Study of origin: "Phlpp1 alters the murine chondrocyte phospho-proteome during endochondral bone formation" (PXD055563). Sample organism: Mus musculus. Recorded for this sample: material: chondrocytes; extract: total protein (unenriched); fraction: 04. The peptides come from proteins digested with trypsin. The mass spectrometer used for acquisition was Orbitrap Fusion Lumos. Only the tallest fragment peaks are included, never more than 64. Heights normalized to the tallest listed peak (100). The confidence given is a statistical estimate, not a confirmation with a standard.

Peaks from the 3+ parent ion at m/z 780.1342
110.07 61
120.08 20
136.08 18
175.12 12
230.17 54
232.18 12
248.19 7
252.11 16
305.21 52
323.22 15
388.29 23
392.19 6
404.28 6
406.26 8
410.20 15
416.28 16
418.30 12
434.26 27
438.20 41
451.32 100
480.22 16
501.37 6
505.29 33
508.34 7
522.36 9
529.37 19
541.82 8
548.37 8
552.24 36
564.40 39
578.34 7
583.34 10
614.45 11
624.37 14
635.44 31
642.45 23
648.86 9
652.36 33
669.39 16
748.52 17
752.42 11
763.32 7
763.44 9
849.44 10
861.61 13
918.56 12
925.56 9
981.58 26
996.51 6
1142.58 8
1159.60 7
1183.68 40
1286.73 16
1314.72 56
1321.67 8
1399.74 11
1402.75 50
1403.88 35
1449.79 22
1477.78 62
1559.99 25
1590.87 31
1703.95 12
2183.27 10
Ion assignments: 136.08 = immonium Y; 305.21 = intact tag; 451.32 = y1; 541.82 = b4(2+); 564.40 = y2; 583.34 = b5-H2O(2+); 635.44 = y3; 648.86 = b6-H2O(2+); 748.52 = y4; 861.61 = y5; 981.58 = b3; 1183.68 = b5; 1286.73 = a6; 1314.72 = b6; 1449.79 = a7; 1477.78 = b7; 1590.87 = b8; 1703.95 = b9
Leading candidate: [+304.2071]-K[+304.2071]EDTTMYLLALK[+304.2071]
Estimated probability: 98%
Modified residues: a TMTpro tag on the N-terminus, a TMTpro tag on K1 and a TMTpro tag on K12
Monoisotopic mass: 2337.3799 Da
Share of listed intensity explained: 41%
Bonds covered: 9 of 11
Protein: Microsomal triglyceride transfer protein large subunit (Mttp, O08601)
Protein positions: 467-478
Protein's organism: Mus musculus
Neutral mass: 2337.381 Da
Order not fixed by the main ion series: K1-D3